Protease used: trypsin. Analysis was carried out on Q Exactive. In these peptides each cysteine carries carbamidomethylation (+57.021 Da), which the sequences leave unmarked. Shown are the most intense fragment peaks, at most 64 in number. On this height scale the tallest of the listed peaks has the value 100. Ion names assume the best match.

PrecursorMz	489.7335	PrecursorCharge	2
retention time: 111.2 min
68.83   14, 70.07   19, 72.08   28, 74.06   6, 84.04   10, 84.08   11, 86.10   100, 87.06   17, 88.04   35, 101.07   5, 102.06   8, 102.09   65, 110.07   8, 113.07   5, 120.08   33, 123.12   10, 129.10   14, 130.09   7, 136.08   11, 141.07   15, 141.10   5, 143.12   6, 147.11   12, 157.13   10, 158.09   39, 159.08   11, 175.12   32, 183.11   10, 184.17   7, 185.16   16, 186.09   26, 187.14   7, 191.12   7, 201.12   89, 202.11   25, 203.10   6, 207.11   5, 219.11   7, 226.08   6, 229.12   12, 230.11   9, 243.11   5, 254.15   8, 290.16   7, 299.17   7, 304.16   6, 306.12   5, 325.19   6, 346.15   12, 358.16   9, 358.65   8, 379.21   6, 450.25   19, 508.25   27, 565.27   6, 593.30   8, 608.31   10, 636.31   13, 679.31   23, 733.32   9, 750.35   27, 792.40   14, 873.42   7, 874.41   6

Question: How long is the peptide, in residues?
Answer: Length: 8 residues.

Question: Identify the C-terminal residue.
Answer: R = arginine.

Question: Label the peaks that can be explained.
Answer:
m/z 175.12: y1
m/z 304.16: y2
m/z 508.25: y4
m/z 636.31: y5
m/z 750.35: y6
m/z 229.12: b2
m/z 158.09: y1-17
m/z 733.32: y6-17
m/z 88.04: a1
m/z 201.12: a2
m/z 84.04: immonium E-18
m/z 86.10: immonium L/I
m/z 87.06: immonium N
m/z 101.07: immonium Q
m/z 102.06: immonium E
m/z 120.08: immonium F

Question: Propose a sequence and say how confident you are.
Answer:
#1 DLNQGFER (high)
Likely co-fragmented peptide: NAINDAGFR, charge 2, m/z 489.24; its peaks: b2 186.09, b3 299.17, y3 379.21, y4 450.25, y5 565.27, y6 679.31, y7 792.40